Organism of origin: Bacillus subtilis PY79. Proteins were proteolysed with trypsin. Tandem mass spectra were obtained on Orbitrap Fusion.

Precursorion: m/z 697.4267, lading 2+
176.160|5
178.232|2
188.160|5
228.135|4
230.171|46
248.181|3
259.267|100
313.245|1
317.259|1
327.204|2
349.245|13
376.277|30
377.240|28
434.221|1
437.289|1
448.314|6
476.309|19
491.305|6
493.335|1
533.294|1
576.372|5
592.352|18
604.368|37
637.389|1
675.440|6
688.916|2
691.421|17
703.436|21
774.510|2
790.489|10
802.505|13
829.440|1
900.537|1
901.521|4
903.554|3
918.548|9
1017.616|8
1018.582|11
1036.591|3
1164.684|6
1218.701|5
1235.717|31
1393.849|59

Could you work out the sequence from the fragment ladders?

For the precursor at m/z 697.4267 in charge state 2+, the neutral mass is 1392.839 Da.

Take water plus a proton (19.018) as the start and read the y series from the C-terminus:
y1 376.277: +357.259 = K(+229.16)
y2 491.305: +115.028 = D
y3 592.352: +101.047 = T
y4 691.421: +99.069 = V
y5 790.489: +99.068 = V
y6 918.548: +128.059 = Q
y7 1017.616: +99.068 = V
Subtracting the last y ion from MH+: 376.23 = F with the terminal +229.16

b series from the N-terminal end, starting value H+ (1.007):
b1 377.240: +376.233 = F with the terminal +229.16
b2 476.309: +99.069 = V
b3 604.368: +128.059 = Q
b4 703.436: +99.068 = V
b5 802.505: +99.069 = V
b6 903.554: +101.049 = T
b7 1018.582: +115.028 = D
Subtracting water and the last b ion from MH+: 357.25 = K(+229.16)

Match: (+229.16)-FVQVVTDK(+229.16), calculated mass 1392.838 Da.

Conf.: 0.99
Fragment matches:
228.14 int VQ
230.17 tag ion
327.20 int VQV
349.25 a1
376.28 y1
377.24 b1
448.31 a2
476.31 b2
491.31 y2
576.37 a3
592.35 y3
604.37 b3
675.44 a4
688.92 precursor-NH3 2+
691.42 y4
703.44 b4
774.51 a5
790.49 y5
802.51 b5
900.54 y6-H2O
901.52 y6-NH3
903.55 b6
918.55 y6
1017.62 y7
1018.58 b7
1393.85 precursor